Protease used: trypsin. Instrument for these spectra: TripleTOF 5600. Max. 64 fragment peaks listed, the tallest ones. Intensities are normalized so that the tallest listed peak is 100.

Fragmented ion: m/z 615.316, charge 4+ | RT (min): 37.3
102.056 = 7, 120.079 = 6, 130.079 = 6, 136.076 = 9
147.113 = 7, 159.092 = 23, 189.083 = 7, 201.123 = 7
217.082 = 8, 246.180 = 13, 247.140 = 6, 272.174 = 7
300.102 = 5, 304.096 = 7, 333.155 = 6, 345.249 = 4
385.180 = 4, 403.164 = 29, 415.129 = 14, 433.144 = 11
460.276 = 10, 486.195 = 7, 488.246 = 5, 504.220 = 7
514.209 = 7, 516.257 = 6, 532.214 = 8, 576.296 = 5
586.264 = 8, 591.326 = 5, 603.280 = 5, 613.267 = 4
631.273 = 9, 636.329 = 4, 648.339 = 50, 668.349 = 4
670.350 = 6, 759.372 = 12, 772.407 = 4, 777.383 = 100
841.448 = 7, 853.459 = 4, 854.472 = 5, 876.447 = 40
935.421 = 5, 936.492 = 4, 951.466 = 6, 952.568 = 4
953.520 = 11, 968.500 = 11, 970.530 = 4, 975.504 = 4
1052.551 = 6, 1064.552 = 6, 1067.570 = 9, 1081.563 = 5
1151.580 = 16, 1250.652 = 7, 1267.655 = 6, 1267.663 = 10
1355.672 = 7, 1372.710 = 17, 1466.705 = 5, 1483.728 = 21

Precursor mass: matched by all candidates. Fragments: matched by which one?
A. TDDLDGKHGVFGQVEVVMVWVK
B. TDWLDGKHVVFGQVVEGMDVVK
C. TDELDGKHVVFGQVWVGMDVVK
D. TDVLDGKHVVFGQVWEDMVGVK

B: TDWLDGKHVVFGQVVEGMDVVK. Totals of matched b and y ions: 3 for A, 17 for B, 7 for C and 6 for D.

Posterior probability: 0.99
Ion assignments:
- 777.383: y7
- 648.339: y6
- 876.447: y8
- 403.164: b3
- 159.092: immonium W
- 1483.728: b13
- 1151.580: b10
- 246.180: y2
- 759.372: y7-H2O
- 460.276: y4
- 631.273: b5
- 217.082: b2
- 304.096: GMD internal
- 147.113: y1
- 1355.672: b12
- 102.056: immonium E
- 841.448: b15^2+
- 189.083: a2
- 120.079: immonium F
- 333.155: FGQ internal
- 591.326: y5
- 603.280: a5
- 576.296: b10^2+
- 1466.705: b13-NH3
- 345.249: y3
- 613.267: b5-H2O
- 975.504: y9